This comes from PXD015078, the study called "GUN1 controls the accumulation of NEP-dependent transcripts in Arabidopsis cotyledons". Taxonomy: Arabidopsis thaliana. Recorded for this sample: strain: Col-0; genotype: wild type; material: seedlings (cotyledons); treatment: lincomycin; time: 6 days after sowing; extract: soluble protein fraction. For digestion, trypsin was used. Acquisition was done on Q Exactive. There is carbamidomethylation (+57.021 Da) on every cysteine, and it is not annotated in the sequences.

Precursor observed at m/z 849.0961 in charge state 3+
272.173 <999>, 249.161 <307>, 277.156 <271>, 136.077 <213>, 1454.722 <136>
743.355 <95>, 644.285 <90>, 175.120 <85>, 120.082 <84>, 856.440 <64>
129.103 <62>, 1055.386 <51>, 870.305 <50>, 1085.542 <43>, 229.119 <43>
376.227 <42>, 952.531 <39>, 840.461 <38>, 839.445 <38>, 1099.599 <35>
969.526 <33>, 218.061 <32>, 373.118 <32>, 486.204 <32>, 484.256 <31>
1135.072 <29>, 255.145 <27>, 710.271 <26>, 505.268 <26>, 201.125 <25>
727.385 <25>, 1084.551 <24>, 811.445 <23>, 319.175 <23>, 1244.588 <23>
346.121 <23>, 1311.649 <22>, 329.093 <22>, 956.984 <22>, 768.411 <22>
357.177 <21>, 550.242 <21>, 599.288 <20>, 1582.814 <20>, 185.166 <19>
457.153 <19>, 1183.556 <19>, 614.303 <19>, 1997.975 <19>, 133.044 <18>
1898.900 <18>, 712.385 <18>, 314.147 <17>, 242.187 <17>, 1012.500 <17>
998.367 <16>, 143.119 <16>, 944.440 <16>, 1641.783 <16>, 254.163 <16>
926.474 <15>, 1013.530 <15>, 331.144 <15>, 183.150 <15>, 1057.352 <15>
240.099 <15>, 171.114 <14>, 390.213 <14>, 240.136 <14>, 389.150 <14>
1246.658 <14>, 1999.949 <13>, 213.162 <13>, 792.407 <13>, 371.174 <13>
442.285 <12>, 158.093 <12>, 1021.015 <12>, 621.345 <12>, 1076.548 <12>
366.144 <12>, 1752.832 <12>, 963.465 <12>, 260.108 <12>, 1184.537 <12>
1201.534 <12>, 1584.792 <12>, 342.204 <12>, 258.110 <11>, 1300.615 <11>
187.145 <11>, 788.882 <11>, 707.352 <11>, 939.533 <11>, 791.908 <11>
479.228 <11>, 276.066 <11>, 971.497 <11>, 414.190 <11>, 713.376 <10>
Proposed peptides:
- YLVEQGCIKPLCDLLVCPDPR 0.99
Error: +4.9 ppm; Explained intensity: 75%; Backbone bonds with an ion: 15 of 20; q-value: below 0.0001; Protein's organism: Arabidopsis thaliana; Measured neutral mass: 2544.266 Da
Ions assigned: [(133.044, "imm. C(cam)"), (136.077, "imm. Y"), (158.093, "y1-NH3"), (175.120, "y1"), (185.166, "internal-LV-CO"), (201.125, "internal-VE-CO"), (213.162, "internal-LV"), (218.061, "internal-GC"), (229.119, "internal-VE"), (240.099, "internal-EQ-H2O"), (242.187, "internal-IK"), (249.161, "a2"), (254.163, "y2-H2O"), (255.145, "y2-NH3"), (258.110, "internal-EQ"), (260.108, "internal-VC"), (272.173, "y2"), (276.066, "internal-CD"), (277.156, "b2"), (331.144, "internal-GCI"), (342.204, "internal-LVE"), (346.121, "internal-QGC"), (357.177, "internal-VEQ"), (371.174, "internal-PLC"), (373.118, "internal-CPD"), (376.227, "b3"), (389.150, "internal-LCD"), (484.256, "y4"), (486.204, "internal-PLCD"), (505.268, "b4"), (599.288, "internal-PLCDL"), (644.285, "y5"), (743.355, "y6"), (788.882, "b13 2+"), (791.908, "y13 2+"), (792.407, "y13 2+ M+1"), (839.445, "y14-H2O 2+"), (856.440, "y7"), (956.984, "y16 2+"), (963.465, "b8"), (969.526, "y8"), (1012.500, "y17-NH3 2+"), (1021.015, "y17 2+"), (1084.551, "y9"), (1085.542, "y18 2+"), (1135.072, "y19 2+"), (1244.588, "y10"), (1454.722, "y12"), (1582.814, "y13")]